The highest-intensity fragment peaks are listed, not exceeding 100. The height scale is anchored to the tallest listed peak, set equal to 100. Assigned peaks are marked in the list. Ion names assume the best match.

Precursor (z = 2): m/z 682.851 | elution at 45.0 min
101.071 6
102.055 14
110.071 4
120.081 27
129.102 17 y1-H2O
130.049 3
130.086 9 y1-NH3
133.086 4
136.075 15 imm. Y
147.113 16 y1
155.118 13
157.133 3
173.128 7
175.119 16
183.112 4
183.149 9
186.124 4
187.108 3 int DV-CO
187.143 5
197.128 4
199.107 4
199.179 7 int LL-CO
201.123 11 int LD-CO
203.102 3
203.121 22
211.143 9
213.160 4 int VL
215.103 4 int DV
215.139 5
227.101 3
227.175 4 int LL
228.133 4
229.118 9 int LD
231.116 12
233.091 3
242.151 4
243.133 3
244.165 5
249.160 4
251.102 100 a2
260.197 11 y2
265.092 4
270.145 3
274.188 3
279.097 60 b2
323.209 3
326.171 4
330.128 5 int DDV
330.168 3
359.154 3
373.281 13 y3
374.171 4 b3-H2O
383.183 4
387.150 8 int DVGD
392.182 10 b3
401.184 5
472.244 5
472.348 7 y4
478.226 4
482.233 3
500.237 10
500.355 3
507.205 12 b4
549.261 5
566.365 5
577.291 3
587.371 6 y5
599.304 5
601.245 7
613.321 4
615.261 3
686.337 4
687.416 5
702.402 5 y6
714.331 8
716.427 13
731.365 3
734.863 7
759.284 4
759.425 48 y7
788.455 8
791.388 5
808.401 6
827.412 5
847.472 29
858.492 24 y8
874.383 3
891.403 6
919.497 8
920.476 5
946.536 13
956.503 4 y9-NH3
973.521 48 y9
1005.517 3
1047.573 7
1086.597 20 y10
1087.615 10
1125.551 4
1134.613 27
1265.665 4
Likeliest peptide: DYLDVGDDVLLK (0.99)
Explained intensity: 50%
Cleavages seen: 10 of 11
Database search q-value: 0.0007
Measured neutral mass: 1363.687 Da
Stretches of unproven order: D1-Y2

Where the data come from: The proteins had been digested by trypsin. The instrument was Orbitrap Fusion, and the fragmentation method was HCD.